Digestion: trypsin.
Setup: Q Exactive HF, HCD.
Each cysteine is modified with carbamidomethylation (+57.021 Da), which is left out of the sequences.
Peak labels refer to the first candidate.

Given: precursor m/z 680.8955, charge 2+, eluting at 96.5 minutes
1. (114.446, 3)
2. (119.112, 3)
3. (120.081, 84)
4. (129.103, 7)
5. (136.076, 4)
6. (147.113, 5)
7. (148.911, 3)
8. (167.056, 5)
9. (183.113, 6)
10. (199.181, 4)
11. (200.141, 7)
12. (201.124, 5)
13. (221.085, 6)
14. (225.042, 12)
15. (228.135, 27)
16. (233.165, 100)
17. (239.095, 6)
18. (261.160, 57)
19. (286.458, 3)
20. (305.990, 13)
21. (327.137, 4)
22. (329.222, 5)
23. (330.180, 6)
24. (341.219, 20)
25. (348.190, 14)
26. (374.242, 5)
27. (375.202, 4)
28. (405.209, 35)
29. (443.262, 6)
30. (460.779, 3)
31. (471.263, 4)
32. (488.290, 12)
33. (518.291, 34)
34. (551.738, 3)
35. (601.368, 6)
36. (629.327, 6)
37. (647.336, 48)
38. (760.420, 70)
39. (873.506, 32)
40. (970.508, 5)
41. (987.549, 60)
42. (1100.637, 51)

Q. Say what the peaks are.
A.
  147.113 y_1+ +K
  348.190 y_4+ +GGS
  405.209 y_5+ +G
  518.291 y_6+ +L
  647.336 y_7+ +E
  760.420 y_8+ +I
  873.506 y_9+ +L
  987.549 y_10+ +N
  1100.637 y_11+ +L
  261.160 b_2+ +FL
  374.242 b_3+ +L
  488.290 b_4+ +N
  601.368 b_5+ +L
  129.103 y_1-H2O+
  330.180 y_4-H2O+
  629.327 y_7-H2O+
  970.508 y_10-NH3+
  471.263 b_4-NH3+
  233.165 a_2+
  200.141 int(LN-CO)
  228.135 int(LN)
  341.219 int(LLN)
  120.081 imm(F)

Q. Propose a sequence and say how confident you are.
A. FLLNLIELGGGSK 99%

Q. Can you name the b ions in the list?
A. b2, b3, b4 and b5.

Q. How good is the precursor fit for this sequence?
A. That is an error of +0.2 ppm, since the calculated m/z is 680.8954.

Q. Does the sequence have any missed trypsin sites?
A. Missed cleavages: none.